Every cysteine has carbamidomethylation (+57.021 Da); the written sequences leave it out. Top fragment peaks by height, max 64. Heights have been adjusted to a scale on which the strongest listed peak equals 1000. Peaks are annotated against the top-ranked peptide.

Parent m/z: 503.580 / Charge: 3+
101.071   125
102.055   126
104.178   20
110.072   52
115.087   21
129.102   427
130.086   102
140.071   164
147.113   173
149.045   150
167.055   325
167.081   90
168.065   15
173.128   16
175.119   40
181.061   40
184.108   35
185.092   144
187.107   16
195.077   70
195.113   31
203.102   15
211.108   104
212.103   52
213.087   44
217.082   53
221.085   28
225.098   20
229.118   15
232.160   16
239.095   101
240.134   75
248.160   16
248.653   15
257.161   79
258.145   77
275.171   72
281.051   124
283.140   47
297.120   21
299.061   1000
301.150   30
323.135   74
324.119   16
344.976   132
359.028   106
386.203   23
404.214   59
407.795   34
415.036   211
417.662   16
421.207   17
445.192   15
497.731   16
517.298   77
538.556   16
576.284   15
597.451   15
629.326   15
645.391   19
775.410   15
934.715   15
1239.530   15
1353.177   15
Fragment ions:
* 147.113 = y1 +K
* 275.171 = y2 +Q
* 404.214 = y3 +E
* 517.298 = y4 +L
* 645.391 = y5 +K
* 576.284 = y9^2+
* 129.102 = y1-H2O
* 130.086 = y1-NH3
* 257.161 = y2-H2O
* 258.145 = y2-NH3
* 386.203 = y3-H2O
* 212.103 = b2-H2O
* 213.087 = b2-NH3
* 101.071 = a1
* 102.055 = immonium E
Rank 1: QTQM[+15.9949]ETEKLEQK [high, 99%]
Monoisotopic mass: 1507.7188 Da; Explained intensity: 29%; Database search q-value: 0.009; Protein's organism: Mus musculus; Residues the ladder does not order: Q1-Q3, M4-E7

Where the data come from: The sample derives from Mus musculus. Digest: trypsin. The instrument was Q Exactive HF. Multiply charged fragments may be listed at their singly charged m/z, since the data were charge-deconvoluted.